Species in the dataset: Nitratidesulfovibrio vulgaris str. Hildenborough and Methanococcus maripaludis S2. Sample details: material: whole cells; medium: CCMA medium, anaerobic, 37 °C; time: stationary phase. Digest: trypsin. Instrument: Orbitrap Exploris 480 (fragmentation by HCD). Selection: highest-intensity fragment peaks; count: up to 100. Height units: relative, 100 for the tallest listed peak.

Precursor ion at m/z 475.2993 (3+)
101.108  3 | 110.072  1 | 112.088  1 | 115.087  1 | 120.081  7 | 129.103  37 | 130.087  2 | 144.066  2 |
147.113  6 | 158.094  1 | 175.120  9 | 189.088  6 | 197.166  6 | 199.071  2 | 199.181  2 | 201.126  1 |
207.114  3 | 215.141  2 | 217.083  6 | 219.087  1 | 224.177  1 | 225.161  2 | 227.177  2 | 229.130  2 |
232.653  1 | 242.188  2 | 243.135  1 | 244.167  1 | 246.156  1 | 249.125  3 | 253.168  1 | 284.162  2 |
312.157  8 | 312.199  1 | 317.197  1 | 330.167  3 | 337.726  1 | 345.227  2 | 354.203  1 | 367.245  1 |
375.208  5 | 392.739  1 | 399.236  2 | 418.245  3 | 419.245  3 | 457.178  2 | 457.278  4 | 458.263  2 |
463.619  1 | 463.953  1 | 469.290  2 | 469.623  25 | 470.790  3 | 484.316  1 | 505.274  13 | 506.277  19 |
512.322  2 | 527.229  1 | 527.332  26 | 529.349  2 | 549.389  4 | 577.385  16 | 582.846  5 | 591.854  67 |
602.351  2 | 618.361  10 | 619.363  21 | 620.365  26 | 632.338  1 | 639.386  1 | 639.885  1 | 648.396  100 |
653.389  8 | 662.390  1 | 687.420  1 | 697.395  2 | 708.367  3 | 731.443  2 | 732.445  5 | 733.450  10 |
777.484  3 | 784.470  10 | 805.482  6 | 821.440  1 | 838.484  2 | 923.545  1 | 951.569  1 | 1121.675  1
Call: KLEIRPGTALVAR (prob. 99%)
PTMs: none
Molecular formula: C63H114N20O17
Intensity explained: 49%
Bond coverage: 10 of 12
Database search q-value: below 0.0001
Protein: Thiamine biosynthesis protein ThiS (DVU_0136, Q72FS7)
Position in protein: 34-46
Organism: Nitratidesulfovibrio vulgaris
Stretches of unproven order: G7-T8, A9-L10
Peaks accounted for:
* 175.12 = y1
* 246.16 = y2
* 345.23 = y3
* 529.35 = y5
* 687.42 = y7
* 784.47 = y8
* 392.74 = y8++
* 470.79 = y9++
* 527.33 = y10++
* 591.85 = y11++
* 648.40 = y12++
* 242.19 = b2
* 484.32 = b4
* 158.09 = y1-NH3
* 229.13 = y2-NH3
* 512.32 = y5-NH3
* 923.55 = y9-NH3
* 582.85 = y11-H2O++
* 639.39 = y12-H2O++
* 639.89 = y12-NH3++
* 224.18 = b2-H2O
* 225.16 = b2-NH3
* 354.20 = b3-NH3
* 312.20 = b5-NH3++
* 101.11 = a1
* 469.29 = p-H2O+++
* 469.62 = p-NH3+++
* 215.14 = LE-CO internal
* 243.14 = LE internal
* 399.24 = EIR internal
* 112.09 = immonium R-NH3
Likely co-fragmented peptide: RPLPLPMK (2+, m/z 476.30): y1 147.11, b3 367.25, y3 375.21, b5 577.39, b7 805.48